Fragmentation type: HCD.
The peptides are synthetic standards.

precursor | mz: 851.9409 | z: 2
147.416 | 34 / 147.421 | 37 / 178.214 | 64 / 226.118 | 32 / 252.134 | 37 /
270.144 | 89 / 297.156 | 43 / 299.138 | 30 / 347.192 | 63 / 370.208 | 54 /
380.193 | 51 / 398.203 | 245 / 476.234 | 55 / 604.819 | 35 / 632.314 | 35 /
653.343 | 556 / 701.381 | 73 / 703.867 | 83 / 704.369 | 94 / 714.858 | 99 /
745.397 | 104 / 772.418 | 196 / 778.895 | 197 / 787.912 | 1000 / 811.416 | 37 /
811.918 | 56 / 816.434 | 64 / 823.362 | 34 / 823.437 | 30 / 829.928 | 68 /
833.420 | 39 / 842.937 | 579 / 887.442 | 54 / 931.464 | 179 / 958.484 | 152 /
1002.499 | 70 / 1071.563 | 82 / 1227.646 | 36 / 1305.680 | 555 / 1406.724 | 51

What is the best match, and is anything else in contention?
GAPATPHLADAPKEAEK - 99%

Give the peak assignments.
y15^2 787.912
precursor-H2O^2 842.937
y12^2 653.343
y12 1305.680
b5 398.203
b16^2 778.895
y7 772.418
b10 931.464
y9 958.484
b8 745.397
y13^2+i 704.369
int(PAT) 270.144
y13^2 703.867
y10 1071.563
y6 701.381
b11 1002.499
b9 816.434
y3 347.192
y4 476.234
y8 887.442
a5 370.208
y13 1406.724
b5-H2O 380.193
b4 297.156
int(PAT-H2O) 252.134
b13 1227.646
y11^2 604.819
b7 632.314
b3 226.118
y16^2 823.437

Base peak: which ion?
Peak at m/z 787.912, assigned y15^2: the last 15 residues (PATPHLADAPKEAEK), charge 2+.

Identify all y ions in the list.
y3, y4, y6, y7, y8, y9, y10, y11, y12, y13, y15 and y16.

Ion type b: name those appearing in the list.
b3, b4, b5, b7, b8, b9, b10, b11, b13 and b16.

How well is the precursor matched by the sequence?
The deviation from the calculated m/z of 851.9416 is -0.8 ppm.